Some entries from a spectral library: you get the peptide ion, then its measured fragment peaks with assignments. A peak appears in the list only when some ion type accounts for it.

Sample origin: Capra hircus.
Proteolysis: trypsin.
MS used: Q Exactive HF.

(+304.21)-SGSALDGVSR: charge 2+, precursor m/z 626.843
158.0928=7.4 <y1-NH3>
175.1191=34.3 <y1>
245.1263=8.1 <y2-NH3>
262.1518=6.2 <y2>
392.2395=7.9 <b1>
418.2412=100.0 <y4>
533.2731=6.8 <y5>
536.2928=8.0 <b3>
607.3309=15.1 <b4>
717.3934=7.5 <y7>
835.4402=14.2 <b6>
861.4435=10.6 <y9>
892.4588=12.6 <b7>
Confidence: very high

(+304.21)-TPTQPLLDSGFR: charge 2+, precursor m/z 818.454
101.0710=5.2 <imm(Q)>
158.0924=6.3 <y1-NH3>
175.1190=21.8 <y1>
183.1494=6.2 <int(PL-CO)>
211.1445=8.5 <int(PL)>
305.1611=5.1 <y2-NH3>
309.1556=10.8 <int(PTQ-H2O)>
327.1671=8.4 <int(PTQ)>
378.2625=5.4 <a1>
379.2110=5.2 <y3>
406.2571=25.4 <b1>
439.2546=11.5 <int(PLLD)>
449.2157=6.6 <y4-NH3>
466.2412=100.0 <y4>
564.2396=4.8 <y5-NH3>
581.2689=9.1 <y5>
694.3513=6.3 <y6>
732.4189=6.2 <b4>
809.4475=5.1 <prec-H2O²⁺>
887.4618=8.5 <y8-NH3>
904.4896=42.6 <y8>
1015.5274=6.8 <y9-NH3>
1032.5452=7.0 <y9>
1133.5958=9.6 <y10>
1212.6405=9.9 <y11-H2O>
1230.6495=94.1 <y11>
Confidence: very high

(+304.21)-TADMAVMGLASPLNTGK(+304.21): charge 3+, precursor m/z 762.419
104.0529=35.8 <imm(M)>
157.0970=6.4 <int(SP-CO)>
183.1493=19.9 <int(PL-CO)>
185.0928=5.7 <int(SP)>
189.0685=6.6 <int(MG)>
211.1444=11.1 <int(PL)>
305.2088=7.1 <intact tag>
325.1878=9.2 <int(PLN)>
406.2560=6.3 <b1>
451.3149=11.9 <y1>
477.2947=5.6 <b2>
508.3361=23.8 <y2>
592.3199=40.5 <b3>
609.3877=17.2 <y3>
706.4008=8.5 <y4-NH3>
723.3568=37.6 <b4>
766.3989=8.0 <a5>
794.3985=100.0 <b5>
836.5029=7.2 <y5>
865.4743=7.1 <a6>
893.4669=69.0 <b6>
933.5668=24.0 <y6>
1020.6015=11.1 <y7>
1024.5162=13.3 <b7>
1081.5287=50.6 <b8>
1194.6099=6.9 <b9>
Confidence: very high

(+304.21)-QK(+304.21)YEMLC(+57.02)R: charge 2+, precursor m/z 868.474
112.0874=33.2 <imm(R-NH3)>
175.1197=85.5 <y1>
318.1259=32.6 <y2-NH3>
433.2678=100.0 <b1>
579.2753=81.0 <y4>
708.3188=27.1 <y5>
865.5633=27.6 <b2>
871.3806=94.1 <y6>
1303.6748=43.4 <y7>
Confidence: very high

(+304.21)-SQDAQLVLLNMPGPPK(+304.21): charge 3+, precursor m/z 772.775
101.0708=36.4 <imm(Q)>
305.2114=29.0 <intact tag>
323.2150=53.8 <y3²⁺>
451.3142=95.8 <y1>
548.3680=60.1 <y2>
645.4152=60.6 <y3>
702.4419=32.9 <y4>
799.5016=58.6 <y5>
834.4219=100.0 <b5>
947.5056=92.1 <b6>
1046.5728=69.3 <b7>
Confidence: very high

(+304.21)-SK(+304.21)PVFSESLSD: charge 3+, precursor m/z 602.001
102.0550=10.1 <imm(E)>
134.0449=33.0 <y1>
169.1335=17.9 <int(PV-CO)>
173.1287=12.9 <int(SL-CO)>
197.1288=10.9 <int(PV)>
201.1245=10.0 <int(SL)>
203.0665=14.1 <y2-H2O>
217.0792=9.0 <int(SE)>
221.0771=56.1 <y2>
305.2088=17.7 <intact tag>
392.2406=10.9 <b1>
412.7723=100.0 <b2²⁺>
461.2979=16.0 <b3²⁺>
510.8333=74.3 <b4²⁺>
584.3691=25.4 <b5²⁺>
618.8788=19.0 <b6-H2O²⁺>
627.8817=12.1 <b6²⁺>
683.3962=8.3 <b7-H2O²⁺>
692.4062=18.9 <b7²⁺>
726.9147=17.7 <b8-H2O²⁺>
735.9218=9.5 <b8²⁺>
Confidence: very high